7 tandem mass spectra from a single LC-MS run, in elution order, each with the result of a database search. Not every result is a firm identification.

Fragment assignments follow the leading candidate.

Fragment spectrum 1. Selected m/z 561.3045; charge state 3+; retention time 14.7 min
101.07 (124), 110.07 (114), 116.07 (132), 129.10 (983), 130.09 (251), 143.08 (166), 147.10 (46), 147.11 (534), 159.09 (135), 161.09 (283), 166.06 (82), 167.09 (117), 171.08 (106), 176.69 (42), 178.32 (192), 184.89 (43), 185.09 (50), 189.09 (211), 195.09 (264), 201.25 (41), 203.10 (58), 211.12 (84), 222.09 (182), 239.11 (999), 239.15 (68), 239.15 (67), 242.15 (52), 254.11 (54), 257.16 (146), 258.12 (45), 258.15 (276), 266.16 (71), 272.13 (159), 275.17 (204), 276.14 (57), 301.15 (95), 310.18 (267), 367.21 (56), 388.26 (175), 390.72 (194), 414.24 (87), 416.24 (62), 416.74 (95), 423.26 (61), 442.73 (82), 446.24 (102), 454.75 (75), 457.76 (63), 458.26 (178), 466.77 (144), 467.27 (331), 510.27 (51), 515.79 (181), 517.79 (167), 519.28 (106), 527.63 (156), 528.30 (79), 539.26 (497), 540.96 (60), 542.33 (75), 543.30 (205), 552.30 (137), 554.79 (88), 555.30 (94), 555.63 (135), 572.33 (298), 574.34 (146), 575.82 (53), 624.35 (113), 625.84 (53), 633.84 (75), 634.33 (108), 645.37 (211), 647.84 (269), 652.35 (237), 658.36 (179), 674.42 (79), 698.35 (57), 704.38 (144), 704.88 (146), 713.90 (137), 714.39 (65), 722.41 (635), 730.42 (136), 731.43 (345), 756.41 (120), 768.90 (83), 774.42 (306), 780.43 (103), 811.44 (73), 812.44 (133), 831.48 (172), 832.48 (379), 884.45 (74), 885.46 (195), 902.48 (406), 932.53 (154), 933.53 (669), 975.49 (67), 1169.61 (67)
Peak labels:
| m/z | ion |
|---|---|
| 147.11 | y1 |
| 275.17 | y2 |
| 388.26 | y3 |
| 574.34 | y4 |
| 645.37 | y5 |
| 774.42 | y6 |
| 902.48 | y7 |
| 515.79 | y8++ |
| 572.33 | y9++ |
| 658.36 | y11++ |
| 722.41 | y12++ |
| 527.63 | y13+++ |
| 239.11 | b2 |
| 367.21 | b3 |
| 539.26 | b5 |
| 652.35 | b6 |
| 390.72 | b7++ |
| 454.75 | b8++ |
| 519.28 | b9++ |
| 554.79 | b10++ |
| 647.84 | b11++ |
| 704.38 | b12++ |
| 129.10 | y1-H2O |
| 130.09 | y1-NH3 |
| 257.16 | y2-H2O |
| 258.15 | y2-NH3 |
| 713.90 | y12-NH3++ |
| 634.33 | b6-H2O |
| 446.24 | b8-NH3++ |
| 510.27 | b9-H2O++ |
| 211.12 | a2 |
| 624.35 | a6 |
| 555.30 | p-H2O+++ |
| 555.63 | p-NH3+++ |
| 242.15 | int IQ |
| 266.16 | int HK |
| 301.15 | int KGD |
| 414.24 | int KGDI |
| 101.07 | imm. Q |
| 110.07 | imm. H |
| 159.09 | imm. W |
| 704.88 | b12++ iso1 |
Peptide matches:
- THKGDIKQQ(+0.98)AWIQK [0.98]

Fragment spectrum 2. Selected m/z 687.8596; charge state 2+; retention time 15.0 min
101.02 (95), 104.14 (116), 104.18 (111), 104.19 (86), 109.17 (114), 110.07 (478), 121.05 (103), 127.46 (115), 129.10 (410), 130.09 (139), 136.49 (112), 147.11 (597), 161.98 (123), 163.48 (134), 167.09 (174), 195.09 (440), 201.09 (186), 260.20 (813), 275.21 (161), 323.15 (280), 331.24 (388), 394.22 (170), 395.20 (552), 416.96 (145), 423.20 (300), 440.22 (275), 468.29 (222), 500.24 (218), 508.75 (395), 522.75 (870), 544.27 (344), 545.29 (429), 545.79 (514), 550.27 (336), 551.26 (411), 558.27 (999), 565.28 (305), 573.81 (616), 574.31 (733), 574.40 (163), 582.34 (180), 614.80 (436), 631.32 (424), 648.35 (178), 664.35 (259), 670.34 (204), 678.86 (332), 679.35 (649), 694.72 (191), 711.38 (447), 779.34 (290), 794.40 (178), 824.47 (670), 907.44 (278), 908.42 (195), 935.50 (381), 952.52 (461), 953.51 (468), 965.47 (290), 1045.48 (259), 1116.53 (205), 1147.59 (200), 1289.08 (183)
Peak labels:
| m/z | ion |
|---|---|
| 147.11 | y1 |
| 260.20 | y2 |
| 331.24 | y3 |
| 468.29 | y4 |
| 582.34 | y5 |
| 711.38 | y6 |
| 824.47 | y7 |
| 952.52 | y8 |
| 545.29 | y9++ |
| 573.81 | y10++ |
| 631.32 | y11++ |
| 423.20 | b4 |
| 551.26 | b5 |
| 664.35 | b6 |
| 907.44 | b8 |
| 522.75 | b9++ |
| 558.27 | b10++ |
| 614.80 | b11++ |
| 129.10 | y1-H2O |
| 130.09 | y1-NH3 |
| 935.50 | y8-NH3 |
| 565.28 | y10-NH3++ |
| 395.20 | a4 |
| 678.86 | p-H2O++ |
| 679.35 | p-NH3++ |
| 167.09 | int GH-CO |
| 195.09 | int GH |
| 323.15 | int GHQ |
| 110.07 | imm. H |
| 545.79 | y9++ iso1 |
| 574.31 | y10++ iso1 |
Peptide matches:
- LN(+0.98)GHQLENHALK [0.98]

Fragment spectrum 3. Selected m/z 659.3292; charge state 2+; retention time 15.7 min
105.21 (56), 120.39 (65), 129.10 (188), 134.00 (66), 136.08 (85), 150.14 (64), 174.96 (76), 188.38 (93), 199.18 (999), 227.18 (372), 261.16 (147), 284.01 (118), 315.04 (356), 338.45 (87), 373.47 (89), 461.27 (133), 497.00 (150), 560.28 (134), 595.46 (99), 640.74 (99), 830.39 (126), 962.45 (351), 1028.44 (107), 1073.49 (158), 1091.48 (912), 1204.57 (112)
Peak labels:
| m/z | ion |
|---|---|
| 261.16 | y2 |
| 461.27 | y4 |
| 962.45 | y8 |
| 1091.48 | y9 |
| 1204.57 | y10 |
| 227.18 | b2 |
| 129.10 | y1-H2O |
| 830.39 | y7-NH3 |
| 1073.49 | y9-H2O |
| 199.18 | a2 |
Peptide matches:
- IIEDQQ(+0.98)ESLNK [0.85]
- IIEDQ(+0.98)QESLNK [0.10]

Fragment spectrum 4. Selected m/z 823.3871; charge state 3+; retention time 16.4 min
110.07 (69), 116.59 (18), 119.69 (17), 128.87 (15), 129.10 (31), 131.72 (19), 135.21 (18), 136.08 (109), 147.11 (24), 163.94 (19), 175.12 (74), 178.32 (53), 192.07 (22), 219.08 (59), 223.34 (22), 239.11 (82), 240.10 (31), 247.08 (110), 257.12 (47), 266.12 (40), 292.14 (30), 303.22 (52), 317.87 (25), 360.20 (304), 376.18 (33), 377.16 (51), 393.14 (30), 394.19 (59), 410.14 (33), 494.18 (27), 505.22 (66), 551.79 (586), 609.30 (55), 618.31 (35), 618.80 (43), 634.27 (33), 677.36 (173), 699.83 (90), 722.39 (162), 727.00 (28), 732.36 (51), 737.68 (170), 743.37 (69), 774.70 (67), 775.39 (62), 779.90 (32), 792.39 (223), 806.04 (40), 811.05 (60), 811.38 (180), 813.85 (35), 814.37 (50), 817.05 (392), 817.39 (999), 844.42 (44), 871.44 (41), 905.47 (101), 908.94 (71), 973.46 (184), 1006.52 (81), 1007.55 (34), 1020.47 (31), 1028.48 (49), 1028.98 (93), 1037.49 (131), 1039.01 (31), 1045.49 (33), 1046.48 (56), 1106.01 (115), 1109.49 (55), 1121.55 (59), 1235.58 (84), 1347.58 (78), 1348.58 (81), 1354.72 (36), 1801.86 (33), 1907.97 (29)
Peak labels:
| m/z | ion |
|---|---|
| 175.12 | y1 |
| 360.20 | y4 |
| 551.79 | y10++ |
| 609.30 | y11++ |
| 722.39 | y13++ |
| 779.90 | y14++ |
| 844.42 | y15++ |
| 908.94 | y16++ |
| 973.46 | y17++ |
| 1037.49 | y18++ |
| 1106.01 | y19++ |
| 737.68 | y19+++ |
| 257.12 | b2 |
| 394.19 | b3 |
| 1028.48 | y18-H2O++ |
| 1028.98 | y18-NH3++ |
| 239.11 | b2-H2O |
| 240.10 | b2-NH3 |
| 376.18 | b3-H2O |
| 377.16 | b3-NH3 |
| 505.22 | b4-NH3 |
| 634.27 | b5-NH3 |
| 1347.58 | b11-H2O |
| 1348.58 | b11-NH3 |
| 1045.49 | b17-H2O++ |
| 817.05 | p-H2O+++ |
| 817.39 | p-NH3+++ |
| 266.12 | int QH |
| 110.07 | imm. H |
Peptide matches:
- QQHQEEEDILDVRDEKDGGAR picked at isotope +1 [0.99]

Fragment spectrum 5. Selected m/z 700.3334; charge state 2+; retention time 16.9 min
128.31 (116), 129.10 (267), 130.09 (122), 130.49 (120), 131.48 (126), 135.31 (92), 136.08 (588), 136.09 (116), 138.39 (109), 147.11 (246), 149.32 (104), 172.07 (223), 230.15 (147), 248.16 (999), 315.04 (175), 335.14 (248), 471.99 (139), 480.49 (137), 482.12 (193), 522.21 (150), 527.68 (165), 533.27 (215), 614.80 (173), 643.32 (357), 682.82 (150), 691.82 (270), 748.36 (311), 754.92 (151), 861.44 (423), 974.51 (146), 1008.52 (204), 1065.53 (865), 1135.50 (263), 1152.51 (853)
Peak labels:
| m/z | ion |
|---|---|
| 147.11 | y1 |
| 248.16 | y2 |
| 748.36 | y6 |
| 861.44 | y7 |
| 1008.52 | y8 |
| 1065.53 | y9 |
| 533.27 | y9++ |
| 614.80 | y10++ |
| 643.32 | y11++ |
| 172.07 | b2 |
| 335.14 | b3 |
| 1152.51 | b10 |
| 129.10 | y1-H2O |
| 130.09 | y1-NH3 |
| 230.15 | y2-H2O |
| 1135.50 | b10-NH3 |
| 691.82 | p-NH3++ |
| 136.08 | imm. Y |
Peptide matches:
- NGYGFINRN(+0.98)DTK [0.70]
- NGYGFIN(+0.98)RNDTK [0.25]

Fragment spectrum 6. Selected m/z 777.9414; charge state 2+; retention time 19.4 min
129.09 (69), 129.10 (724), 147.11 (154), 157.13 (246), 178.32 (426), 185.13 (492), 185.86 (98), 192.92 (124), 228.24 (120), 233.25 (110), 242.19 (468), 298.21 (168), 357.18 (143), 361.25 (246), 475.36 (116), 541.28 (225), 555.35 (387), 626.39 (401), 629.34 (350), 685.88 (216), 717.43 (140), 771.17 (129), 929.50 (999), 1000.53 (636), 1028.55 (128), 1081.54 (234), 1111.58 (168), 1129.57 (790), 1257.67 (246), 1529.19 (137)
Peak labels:
| m/z | ion |
|---|---|
| 147.11 | y1 |
| 361.25 | y3 |
| 929.50 | y8 |
| 1000.53 | y9 |
| 1129.57 | y10 |
| 1257.67 | y11 |
| 629.34 | y11++ |
| 685.88 | y12++ |
| 185.13 | b2 |
| 298.21 | b3 |
| 555.35 | b5 |
| 626.39 | b6 |
| 1081.54 | b10 |
| 541.28 | b10++ |
| 129.10 | y1-H2O |
| 242.19 | y2-H2O |
| 1111.58 | y10-H2O |
| 157.13 | a2 |
| 357.18 | int NEI |
Peptide matches:
- AILKQ(+0.98)APDNEITIK [0.99]

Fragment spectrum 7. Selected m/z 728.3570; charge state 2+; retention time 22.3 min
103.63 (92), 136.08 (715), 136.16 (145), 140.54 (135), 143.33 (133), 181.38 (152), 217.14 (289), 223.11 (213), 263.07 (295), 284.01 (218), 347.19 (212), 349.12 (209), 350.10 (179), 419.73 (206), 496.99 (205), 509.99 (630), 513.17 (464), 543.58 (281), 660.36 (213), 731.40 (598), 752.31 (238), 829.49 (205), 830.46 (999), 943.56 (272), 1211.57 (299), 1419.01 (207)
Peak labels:
| m/z | ion |
|---|---|
| 347.19 | y3 |
| 660.36 | y6 |
| 731.40 | y7 |
| 830.46 | y8 |
| 943.56 | y9 |
| 513.17 | b4 |
| 223.11 | a2 |
| 263.07 | int DM(+15.99) |
| 350.10 | int SDM(+15.99) |
| 136.08 | imm. Y |
Peptide matches:
- YSDM(+15.99)IVAAIQ(+0.98)AEK [0.85]

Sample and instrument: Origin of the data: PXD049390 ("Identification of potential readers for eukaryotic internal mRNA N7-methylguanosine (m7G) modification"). Sample from Homo sapiens. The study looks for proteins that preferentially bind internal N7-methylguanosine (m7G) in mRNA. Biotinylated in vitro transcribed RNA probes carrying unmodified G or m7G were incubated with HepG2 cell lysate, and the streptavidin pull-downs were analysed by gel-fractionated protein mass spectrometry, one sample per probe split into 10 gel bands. Streptavidin bead pull-downs eluted in LDS buffer, short SDS-PAGE cut into 10 bands, in-gel trypsin digestion; nanoLC-MS/MS (NanoAcquity, Luna C18) on Orbitrap Fusion Lumos, data-dependent acquisition. The sample: strain: HepG2; material: cell lysate; extract: biotinylated RNA probe streptavidin pull-down; fraction: gel band 05. Protease for the digest: trypsin. The peptides were measured on Orbitrap Fusion Lumos.